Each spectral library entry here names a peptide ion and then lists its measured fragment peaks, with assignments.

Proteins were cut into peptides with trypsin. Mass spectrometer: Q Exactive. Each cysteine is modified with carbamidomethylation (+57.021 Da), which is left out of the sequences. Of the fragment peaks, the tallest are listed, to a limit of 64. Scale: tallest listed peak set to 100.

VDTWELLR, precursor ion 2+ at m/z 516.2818
530.331:100% = y4
817.458:84% = y6
175.120:79% = y1
932.482:67% = y7
716.410:66% = y5
317.177:54%
215.103:53% = b2
401.288:49% = y3
187.108:43% = a2
169.098:35%
914.472:29% = y7-H2O
129.103:26%
260.139:25% = TW-CO internal
120.081:22%
271.177:20% = y2-NH3
136.076:19%
110.072:19%
288.135:18% = TW internal
257.124:17%
199.181:16% = LL-CO internal
173.129:16%
147.113:16%
158.093:15% = y1-NH3
130.066:15%
132.081:14%
417.177:14% = TWE internal
343.234:14%
183.150:14%
143.118:13%
316.126:13%
512.320:12% = y4-H2O
288.203:11% = y2
215.139:11%
217.082:11% = DT internal
385.150:10%
485.260:10%
130.086:9%
197.129:9%
171.076:9%
217.137:8%
187.087:8%
384.261:8% = y3-NH3
160.096:7%
189.087:7% = DT-CO internal
225.102:7%
559.320:7%
227.177:7% = LL internal
170.060:6%
769.458:6%
443.735:6%
201.123:6%
532.205:6% = DTWE internal
773.433:6%
104.054:6%
102.056:5% = imm(E)
199.071:5% = DT-H2O internal
350.196:5% = y5-NH3++
357.156:5%
274.186:4%
301.130:4%
116.071:4%
514.192:4%
404.252:4%
169.134:4%
Probability correct: 99%

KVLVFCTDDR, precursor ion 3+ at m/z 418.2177
120.081:100% = imm(F)
136.076:56%
129.102:42%
175.119:26% = y1
290.146:23% = y2
200.140:21%
110.072:21%
609.335:19%
535.265:19%
274.119:16%
147.113:15%
506.220:15% = y4
130.086:14%
201.124:13%
133.043:12% = imm(C(cam))
173.128:11%
183.113:10%
203.103:10%
375.235:9%
557.230:9%
246.127:9%
158.092:8% = y1-NH3
183.149:8%
155.118:7%
446.272:7%
666.249:7% = y5
119.049:7%
185.164:6%
345.225:6%
143.045:6%
213.160:5%
215.139:4%
187.145:4%
231.149:4%
522.304:4%
1151.377:3%
440.322:3% = b4
141.102:3%
559.356:3%
262.150:3%
103.055:3%
794.185:3%
405.171:3% = y3
132.081:3%
130.066:3%
112.098:3%
258.143:3%
252.107:3%
116.017:3%
187.087:3%
465.168:2%
746.348:2%
273.117:2% = y2-NH3
606.953:2%
207.112:2%
165.102:2%
225.099:2%
197.164:2%
480.712:2%
249.158:2%
232.141:2%
573.362:2%
401.838:2%
200.175:2% = a2
Probability correct: 99%

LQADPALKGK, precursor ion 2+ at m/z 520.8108
613.405:100% = y6
129.103:74% = y1-H2O
131.119:68%
299.063:64%
601.111:52%
136.076:42%
242.150:42% = b2
167.056:39%
332.230:35% = y3
169.097:34%
708.345:27%
456.317:23%
225.124:22% = b2-NH3
282.182:21% = PAL internal
242.187:21%
204.135:21% = y2
799.469:20% = y8
909.516:18% = y9-H2O
355.161:18% = ADPA internal
690.949:17%
175.119:17%
147.113:16% = y1
284.124:16% = ADP internal
410.277:16% = PALK internal
180.103:15%
208.097:15%
468.245:14%
149.045:14%
445.312:14% = y4
141.066:14%
260.198:13%
344.977:12%
346.975:12%
159.077:12%
130.086:10% = y1-NH3
572.315:9%
360.028:9%
700.371:9%
281.053:9%
187.072:8%
261.127:8%
863.439:8%
466.194:7%
186.124:7% = y2-H2O
297.119:7%
101.071:7% = imm(Q)
395.156:6%
141.102:6%
580.281:6%
728.429:5% = y7
417.221:5%
335.103:5%
516.349:5% = y5
249.160:5%
683.347:4%
227.103:4%
314.220:4% = y3-H2O
197.129:4%
223.063:4%
115.087:3%
239.095:3%
416.034:3%
155.082:3%
374.171:3%
Probability correct: 99%